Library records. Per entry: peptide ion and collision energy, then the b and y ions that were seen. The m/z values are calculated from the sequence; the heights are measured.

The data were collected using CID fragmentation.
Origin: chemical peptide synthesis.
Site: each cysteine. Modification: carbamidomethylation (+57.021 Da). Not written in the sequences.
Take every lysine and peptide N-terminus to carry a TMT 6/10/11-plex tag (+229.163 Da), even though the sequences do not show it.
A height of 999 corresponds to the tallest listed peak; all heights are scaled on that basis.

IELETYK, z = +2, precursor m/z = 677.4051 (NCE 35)
343.254  430 <b1+> | 376.276  460 <y1+> | 472.297  999 <b2+> | 539.339  420 <y2+> | 585.381  450 <b3+> |
640.387  909 <y3+> | 714.424  749 <b4+> | 769.429  609 <y4+> | 815.471  280 <b5+> | 882.513  899 <y5+> |
978.535  210 <b6+> | 1011.556  949 <y6+>

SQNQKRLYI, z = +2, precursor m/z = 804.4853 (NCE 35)
317.202  40 <b1+> | 445.261  40 <b2+> | 522.814  40 <b5++> | 525.337  20 <y6++> | 559.304  70 <b3+> |
564.350  50 <y4+> | 582.359  30 <y7++> | 600.864  350 <b6++> | 646.388  60 <y8++> | 657.406  250 <b7++> |
687.362  50 <b4+> | 738.938  999 <b8++> | 921.608  60 <y5+> | 1044.620  50 <b5+> | 1049.667  40 <y6+> |
1163.710  70 <y7+> | 1291.768  60 <y8+>

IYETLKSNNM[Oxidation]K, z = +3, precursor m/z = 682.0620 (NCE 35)
603.879  333 <b6++> | 637.354  166 <y3+> | 654.889  999 <y7++> | 761.438  166 <b9++> | 851.466  333 <y10++>

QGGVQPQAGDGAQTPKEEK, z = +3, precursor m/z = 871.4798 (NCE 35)
317.684  50 <y3++> | 358.229  20 <b1+> | 376.276  40 <y1+> | 415.250  30 <b2+> | 472.272  70 <b3+> |
496.313  10 <y4++> | 505.318  60 <y2+> | 544.839  230 <y5++> | 571.340  170 <b4+> | 595.363  80 <y6++> |
634.361  70 <y3+> | 659.393  40 <y7++> | 694.911  100 <y8++> | 699.399  480 <b5+> | 723.422  999 <y9++> |
780.935  40 <y10++> | 796.451  30 <b6+> | 809.446  200 <y11++> | 844.965  140 <y12++> | 924.510  140 <b7+> |
957.520  420 <y14++> | 990.039  40 <b16++> | 991.619  30 <y4+> | 995.547  90 <b8+> | 1052.569  40 <b9+> |
1054.560  110 <b17++> | 1071.084  10 <y16++> | 1088.672  390 <y5+> | 1099.594  40 <y17++> | 1119.082  110 <b18++> |
1128.105  190 <y18++> | 1167.596  619 <b10+> | 1189.719  120 <y6+> | 1224.617  40 <b11+> | 1295.654  40 <b12+> |
1317.778  30 <y7+> | 1388.815  10 <y8+> | 1423.713  30 <b13+> | 1445.836  70 <y9+> | 1524.760  50 <b14+> |
1560.863  10 <y10+> | 1617.885  30 <y11+>

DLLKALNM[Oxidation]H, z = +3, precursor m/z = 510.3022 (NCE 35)
156.077  100 <y1+> | 303.112  30 <y2+> | 345.197  50 <b1+> | 417.155  40 <y3+> | 458.281  100 <b2+> |
464.815  170 <b4++> | 479.771  20 <y6++> | 500.334  240 <b5++> | 530.239  10 <y4+> | 556.876  380 <b6++> |
571.365  30 <b3+> | 592.855  50 <y8++> | 601.276  40 <y5+> | 613.897  549 <b7++> | 687.415  999 <b8++>

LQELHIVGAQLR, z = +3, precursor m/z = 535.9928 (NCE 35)
416.262  10 <y3+> | 425.753  999 <b5++> | 447.269  110 <y8++> | 471.313  10 <b2+> | 482.295  529 <b6++> |
487.299  40 <y4+> | 503.811  230 <y9++> | 544.320  250 <y5+> | 560.340  40 <b8++> | 595.858  10 <b9++> |
600.355  220 <b3+> | 643.389  509 <y6+> | 659.888  40 <b10++> | 713.440  260 <b4+> | 716.430  20 <b11++> |
756.473  220 <y7+> | 850.498  50 <b5+> | 893.532  20 <y8+>

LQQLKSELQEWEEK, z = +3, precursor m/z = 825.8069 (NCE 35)
343.254  166 <b1+> | 376.276  437 <y1+> | 471.313  146 <b2+> | 475.245  62 <y5++> | 505.318  437 <y2+> |
535.360  229 <b5++> | 578.876  146 <b6++> | 595.816  62 <y7++> | 599.371  146 <b3+> | 634.361  395 <y3+> |
643.398  999 <b7++> | 660.338  62 <y8++> | 699.940  479 <b8++> | 703.854  62 <y9++> | 712.456  229 <b4+> |
763.969  999 <b9++> | 828.490  208 <b10++> | 882.483  270 <y10++> | 921.530  354 <b11++> | 939.025  166 <y11++> |
949.483  333 <y5+> | 986.051  354 <b12++> | 1003.054  125 <y12++> | 1050.573  395 <b13++> | 1067.083  375 <y13++> |
1069.713  62 <b5+> | 1077.541  250 <y6+> | 1156.745  42 <b6+> | 1190.625  270 <y7+> | 1285.788  42 <b7+> |
1319.668  62 <y8+> | 1398.872  42 <b8+> | 1406.700  125 <y9+>

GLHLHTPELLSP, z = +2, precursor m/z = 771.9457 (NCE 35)
444.766  39 <b6++> | 493.293  20 <b7++> | 537.335  39 <b3+> | 557.814  157 <b8++> | 614.356  666 <b9++> |
650.419  98 <b4+> | 655.366  98 <y6+> | 670.898  999 <b10++> | 714.414  901 <b11++> | 756.414  59 <y7+> |
787.478  137 <b5+> | 888.525  333 <b6+> | 893.473  20 <y8+> | 1114.621  20 <b8+> | 1340.789  20 <b10+>

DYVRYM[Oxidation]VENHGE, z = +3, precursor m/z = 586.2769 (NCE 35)
205.082  47 <y2+> | 342.141  31 <y3+> | 345.197  47 <b1+> | 382.219  31 <b4++> | 456.184  47 <y4+> |
508.260  16 <b2+> | 537.268  749 <b6++> | 651.323  265 <b8++> | 706.817  62 <y11++> | 708.345  999 <b9++> |
763.430  62 <b4+> | 776.874  328 <b10++>

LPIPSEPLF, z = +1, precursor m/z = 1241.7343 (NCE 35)
376.223  40 <y3+> | 440.307  40 <b2+> | 505.266  10 <y4+> | 553.391  480 <b3+> | 650.444  10 <b4+> |
689.350  999 <y6+> | 737.476  80 <b5+> | 802.435  20 <y7+> | 866.518  799 <b6+> | 899.487  519 <y8+> |
963.571  180 <b7+> | 1076.655  839 <b8+>

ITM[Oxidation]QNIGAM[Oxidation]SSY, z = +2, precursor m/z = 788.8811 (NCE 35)
269.113  12 <y2+> | 343.254  61 <b1+> | 356.145  73 <y3+> | 444.302  37 <b2+> | 503.181  158 <y4+> |
574.218  61 <y5+> | 591.337  73 <b3+> | 631.239  414 <y6+> | 719.396  85 <b4+> | 744.323  158 <y7+> |
833.439  231 <b5+> | 858.366  61 <y8+> | 946.523  999 <b6+> | 986.425  37 <y9+> | 1003.544  134 <b7+> |
1074.582  292 <b8+> | 1133.460  24 <y10+> | 1221.617  231 <b9+> | 1234.508  73 <y11+> | 1308.649  12 <b10+>

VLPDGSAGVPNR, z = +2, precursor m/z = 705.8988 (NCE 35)
329.239  350 <b1+> | 386.215  80 <y3+> | 442.323  410 <b2+> | 485.283  40 <y4+> | 539.375  10 <b3+> |
541.783  30 <y11++> | 542.305  40 <y5+> | 613.342  20 <y6+> | 654.402  879 <b4+> | 700.374  20 <y7+> |
757.395  999 <y8+> | 798.456  10 <b6+> | 869.493  40 <b7+> | 872.422  90 <y9+> | 926.514  70 <b8+> |
969.475  559 <y10+> | 1025.583  180 <b9+> | 1082.559  170 <y11+> | 1236.679  30 <b11+>